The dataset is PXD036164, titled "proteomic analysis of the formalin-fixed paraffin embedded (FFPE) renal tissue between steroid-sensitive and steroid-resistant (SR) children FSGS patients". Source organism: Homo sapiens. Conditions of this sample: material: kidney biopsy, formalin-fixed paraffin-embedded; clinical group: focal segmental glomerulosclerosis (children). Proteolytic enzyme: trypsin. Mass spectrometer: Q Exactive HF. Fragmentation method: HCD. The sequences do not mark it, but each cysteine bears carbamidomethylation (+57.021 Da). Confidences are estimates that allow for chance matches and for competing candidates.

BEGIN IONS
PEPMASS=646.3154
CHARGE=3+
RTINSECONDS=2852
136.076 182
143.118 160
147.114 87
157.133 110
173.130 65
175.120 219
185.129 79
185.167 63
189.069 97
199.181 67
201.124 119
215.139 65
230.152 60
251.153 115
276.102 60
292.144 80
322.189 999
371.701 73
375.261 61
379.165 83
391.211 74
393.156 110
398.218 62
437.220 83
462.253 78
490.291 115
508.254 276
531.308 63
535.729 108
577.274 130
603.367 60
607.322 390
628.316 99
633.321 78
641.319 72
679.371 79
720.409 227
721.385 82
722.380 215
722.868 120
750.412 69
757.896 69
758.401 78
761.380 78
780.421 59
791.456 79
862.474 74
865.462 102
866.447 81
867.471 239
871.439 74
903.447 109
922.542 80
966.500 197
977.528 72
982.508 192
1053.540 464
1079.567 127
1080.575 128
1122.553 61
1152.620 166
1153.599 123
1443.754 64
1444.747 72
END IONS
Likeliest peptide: MGSM(ox)APGHVADFLVADFR, 98%
Precursor mass error: +14.0 ppm
Bond coverage: 15 of 17
Protein match: Ketohexokinase (KHK, P50053)
Position in protein: 60-77
Protein's organism: Homo sapiens
Precursor neutral mass: 1935.924 Da
Stretches of unproven order: P6-H8
Ion assignments:
175.120 → y1+
189.069 → b2+
276.102 → b3+
292.144 → internal-PGH
322.189 → y2+
391.211 → internal-PGHV
393.156 → b8++
437.220 → y3+
508.254 → y4+
535.729 → b11++
577.274 → internal-PGHVAD
607.322 → y5+
720.409 → y6+
722.380 → y13++
757.896 → y14++
758.401 → y14++ M+1
867.471 → y7+
871.439 → y17-CH4SO++
903.447 → y17++
982.508 → y8+
1053.540 → y9+
1152.620 → y10+
1443.754 → y13+
1444.747 → y13+ M+1